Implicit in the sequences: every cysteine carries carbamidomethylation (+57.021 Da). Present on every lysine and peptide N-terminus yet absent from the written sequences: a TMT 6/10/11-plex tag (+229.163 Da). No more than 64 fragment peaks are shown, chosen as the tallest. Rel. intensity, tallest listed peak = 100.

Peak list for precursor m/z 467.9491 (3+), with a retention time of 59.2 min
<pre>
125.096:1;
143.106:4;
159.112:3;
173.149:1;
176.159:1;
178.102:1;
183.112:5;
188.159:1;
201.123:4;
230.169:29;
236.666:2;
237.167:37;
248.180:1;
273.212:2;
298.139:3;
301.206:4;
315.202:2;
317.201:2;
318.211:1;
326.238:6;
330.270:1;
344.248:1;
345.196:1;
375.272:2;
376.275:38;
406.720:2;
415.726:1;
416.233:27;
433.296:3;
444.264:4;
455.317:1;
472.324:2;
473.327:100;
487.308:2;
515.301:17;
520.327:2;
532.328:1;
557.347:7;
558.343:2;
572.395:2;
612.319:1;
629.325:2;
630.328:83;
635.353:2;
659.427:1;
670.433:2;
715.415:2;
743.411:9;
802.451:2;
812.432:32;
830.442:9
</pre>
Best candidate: ADVDISVPK - 0.99
Mods: only the fixed ones
Chemical formula: C57[13C]8H110N12[15N]2O19
Mass error: -1.9 ppm
Backbone bonds with an ion: 8 of 8
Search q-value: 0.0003
Protein match: AHNAK nucleoprotein (Ahnak, E9Q616)
Protein positions: 1024-1032
Organism: Mus musculus
Residues the ladder does not order: none
Peak annotations:
  473.33 y2
  630.33 b4
  376.28 y1
  237.17 y2^2
  812.43 b6-H2O
  230.17 whole tag
  416.23 b2
  515.30 b3
  743.41 b5
  830.44 b6
  183.11 IS-H2O internal
  301.21 b1
  201.12 IS internal
  487.31 a3
  273.21 a1
  802.45 a6
  715.42 a5
  572.40 y3
  455.32 y2-H2O
  612.32 b4-H2O
  659.43 y4

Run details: Sample species: Mus musculus. Proteins were subjected to digestion with trypsin. The measurements used Q Exactive Plus as the mass spectrometer and HCD for fragmentation.